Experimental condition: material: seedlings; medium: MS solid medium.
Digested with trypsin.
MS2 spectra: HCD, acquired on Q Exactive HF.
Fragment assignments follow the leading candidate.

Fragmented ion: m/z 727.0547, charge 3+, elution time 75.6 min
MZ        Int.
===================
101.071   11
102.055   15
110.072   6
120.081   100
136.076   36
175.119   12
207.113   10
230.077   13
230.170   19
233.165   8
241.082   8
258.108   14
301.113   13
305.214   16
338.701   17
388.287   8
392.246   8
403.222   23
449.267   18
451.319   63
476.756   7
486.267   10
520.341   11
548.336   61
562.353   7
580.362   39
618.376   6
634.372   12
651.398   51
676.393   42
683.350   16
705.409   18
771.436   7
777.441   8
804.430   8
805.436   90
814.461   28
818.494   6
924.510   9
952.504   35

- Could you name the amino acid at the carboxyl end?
  Lysine, K.

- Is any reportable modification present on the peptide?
  Yes, the peptide is modified: a TMTpro tag on the N-terminus and a TMTpro tag on K14.

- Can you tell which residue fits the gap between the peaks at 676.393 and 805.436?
  That is a gap of 129.043, so it matches glutamate (E) (residue mass 129.043).

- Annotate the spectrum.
  451.319  y1
580.362  y2
651.398  y3
814.461  y4
392.246  b1
449.267  b2
548.336  b3
676.393  b4
805.436  b5
952.504  b6
562.353  y2-H2O
634.372  y3-NH3
520.341  a3
777.441  a5
924.510  a6
230.077  internal DN
258.108  internal QE
301.113  internal DNA
101.071  immonium Q
102.055  immonium E
120.081  immonium F
136.076  immonium Y
305.214  tag ion

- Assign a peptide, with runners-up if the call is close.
  [+304.2071]-SGVQEFIDNAYAEK[+304.2071]
Match probability: 99%

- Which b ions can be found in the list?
  b1, b2, b3, b4, b5 and b6.

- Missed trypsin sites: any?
  It has none.

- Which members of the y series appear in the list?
  y1, y2, y3 and y4.